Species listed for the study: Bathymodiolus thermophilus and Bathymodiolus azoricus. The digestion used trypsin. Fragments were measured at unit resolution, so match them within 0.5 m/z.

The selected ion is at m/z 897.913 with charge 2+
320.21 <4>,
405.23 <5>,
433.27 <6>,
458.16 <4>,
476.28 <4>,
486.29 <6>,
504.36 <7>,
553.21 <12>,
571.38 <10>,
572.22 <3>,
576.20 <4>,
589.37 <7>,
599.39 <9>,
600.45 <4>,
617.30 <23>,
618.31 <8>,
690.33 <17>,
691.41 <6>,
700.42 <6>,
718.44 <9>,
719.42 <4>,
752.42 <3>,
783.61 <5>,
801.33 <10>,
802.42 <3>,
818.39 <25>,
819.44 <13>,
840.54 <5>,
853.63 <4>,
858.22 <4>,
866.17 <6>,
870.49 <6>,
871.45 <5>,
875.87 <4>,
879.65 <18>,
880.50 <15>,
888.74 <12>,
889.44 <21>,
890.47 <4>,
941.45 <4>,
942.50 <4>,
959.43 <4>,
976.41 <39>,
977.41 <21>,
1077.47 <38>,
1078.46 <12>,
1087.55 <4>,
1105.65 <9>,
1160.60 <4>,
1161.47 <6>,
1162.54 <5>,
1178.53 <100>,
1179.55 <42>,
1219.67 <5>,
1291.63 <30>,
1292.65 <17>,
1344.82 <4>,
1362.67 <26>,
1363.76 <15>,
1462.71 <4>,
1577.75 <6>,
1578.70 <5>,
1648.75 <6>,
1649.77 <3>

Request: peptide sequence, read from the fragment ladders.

The precursor ion at m/z 897.913 carries charge 2+, so its neutral mass is 1793.811 Da.

Reading from the C-terminal end, the y series starts at water plus a proton (19.018):
y(n) 576.20: +557.18 = an unread stretch
y(n) 690.33: +114.13 = N
y(n) 818.39: +128.06 = K/Q
y(n) 889.44: +71.05 = A
y(n) 976.41: +86.97 = S
y(n) 1077.47: +101.06 = T
y(n) 1178.53: +101.06 = T
y(n) 1291.63: +113.10 = L/I
y(n) 1362.67: +71.04 = A
From the last y ion to the intact peptide (MH+): 432.15 = an unread stretch

b ladder as read from the N-terminus, with a proton (1.007) as the base:
b(n) 320.21: +319.20 = maybe R + Y; order not shown
b(n) 433.27: +113.06 = L/I
b(n) 504.36: +71.09 = A
b(n) 617.30: +112.94 = L/I
b(n) 718.44: +101.14 = T
b(n) 819.44: +101.00 = T
b(n) 1105.65: +286.21 = an unread stretch
b(n) 1219.67: +114.02 = N
b(n) 1462.71: +243.04 = maybe D + K/Q, or E + N, or G + W, or R + S; order not shown
b(n) 1577.75: +115.04 = D
b(n) 1648.75: +71.00 = A
Last b ion to whole peptide (MH+, less water): 128.06 = K/Q

Reading, N- to C-terminus: [gap 319.20]LALTTSA(K/Q)N[gap 243.04]DA(K/Q) (unresolved stretches are given as masses). Leu and Ile weigh the same, so both are written L.

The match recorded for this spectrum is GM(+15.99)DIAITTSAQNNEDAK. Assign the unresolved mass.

- GM(+15.99)D: calculated 319.084, observed 319.20
- NE: calculated 243.086, observed 243.04
Its calculated mass is 1793.810 Da, and the precursor gives 1793.811.

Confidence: 99%
Labelled peaks: 576.20 y5 | 690.33 y6 +N | 818.39 y7 +Q | 889.44 y8 +A | 976.41 y9 +S | 1077.47 y10 +T | 1178.53 y11 +T | 1291.63 y12 +I | 1362.67 y13 +A | 320.21 b3 +GM(+15.99)D | 433.27 b4 +I | 504.36 b5 +A | 617.30 b6 +I | 718.44 b7 +T | 819.44 b8 +T | 1105.65 b11 +SAQ | 1219.67 b12 +N | 1462.71 b14 +NE | 1577.75 b15 +D | 1648.75 b16 +A | 1160.60 y11-H2O | 1161.47 y11-NH3 | 486.29 b5-H2O | 599.39 b6-H2O | 700.42 b7-H2O | 1087.55 b11-H2O | 405.23 a4 | 476.28 a5 | 589.37 a6 | 801.33 y7-NH3 or b8-H2O | 888.74 precursor-H2O++ | 600.45 b6-H2O 13C | 618.31 b6 13C | 691.41 y6 13C | 719.42 b7 13C | 890.47 y8 13C | 1078.46 y10 13C | 1162.54 y11-NH3 13C | 1179.55 y11 13C | 1292.65 y12 13C | 1363.76 y13 13C | 1578.70 b15 13C | 1649.77 b16 13C